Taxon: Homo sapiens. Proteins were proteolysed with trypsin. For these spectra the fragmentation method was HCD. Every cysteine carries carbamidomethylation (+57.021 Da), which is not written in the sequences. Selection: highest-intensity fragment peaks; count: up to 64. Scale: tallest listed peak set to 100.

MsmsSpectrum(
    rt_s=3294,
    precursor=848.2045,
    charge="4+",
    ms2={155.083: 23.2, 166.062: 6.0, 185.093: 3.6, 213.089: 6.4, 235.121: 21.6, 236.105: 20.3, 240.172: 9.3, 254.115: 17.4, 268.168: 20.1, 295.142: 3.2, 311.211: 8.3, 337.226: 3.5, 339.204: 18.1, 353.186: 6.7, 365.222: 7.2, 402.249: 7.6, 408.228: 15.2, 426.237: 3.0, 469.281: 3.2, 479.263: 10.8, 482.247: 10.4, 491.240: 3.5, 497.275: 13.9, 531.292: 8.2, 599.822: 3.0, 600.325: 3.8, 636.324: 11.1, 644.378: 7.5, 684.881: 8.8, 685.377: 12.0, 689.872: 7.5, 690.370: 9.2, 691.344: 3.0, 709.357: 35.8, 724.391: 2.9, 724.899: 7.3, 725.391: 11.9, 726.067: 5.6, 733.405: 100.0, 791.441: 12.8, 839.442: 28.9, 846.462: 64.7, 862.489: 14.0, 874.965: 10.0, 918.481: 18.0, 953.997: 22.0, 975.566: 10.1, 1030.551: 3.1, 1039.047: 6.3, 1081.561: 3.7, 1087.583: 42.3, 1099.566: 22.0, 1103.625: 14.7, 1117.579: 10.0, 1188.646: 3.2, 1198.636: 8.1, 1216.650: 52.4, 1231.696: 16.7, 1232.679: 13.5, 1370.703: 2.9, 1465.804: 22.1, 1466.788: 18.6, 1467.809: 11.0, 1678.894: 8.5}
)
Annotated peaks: 155.083: PG internal, 185.093: PS internal, 213.089: PD internal, 235.121: PH internal, 268.168: GPI internal, 339.204: PGLA internal, 365.222: PGPI internal, 402.249: y3, 426.237: PGLAS internal, 482.247: b5, 491.240: PHQQ internal, 497.275: PGLASA internal, 531.292: y4, 636.324: b7, 644.378: y5, 684.881: y11^2, 685.377: y11^2 M+1, 724.391: y12-H2O^2, 724.899: y12-NH3^2, 725.391: y20^3, 733.405: y12^2, 791.441: y6, 839.442: y14^2, 846.462: b9, 862.489: y7, 874.965: y15^2, 918.481: y16^2, 953.997: y17^2, 975.566: y8, 1030.551: b11, 1039.047: y19^2, 1087.583: y20^2, 1099.566: b12-H2O, 1103.625: y9, 1117.579: b12, 1188.646: a13, 1198.636: b13-H2O, 1216.650: b13, 1231.696: y10, 1370.703: b15, 1465.804: y12
Putative peptide: MPGPVPGPIPSSVPGLASAPDPHQQLAFLEINR
How sure: 99%
Theoretical neutral mass: 3388.7602 Da; Mass error: +8.5 ppm; Backbone bonds with an ion: 22 of 32; Precursor neutral mass: 3388.789 Da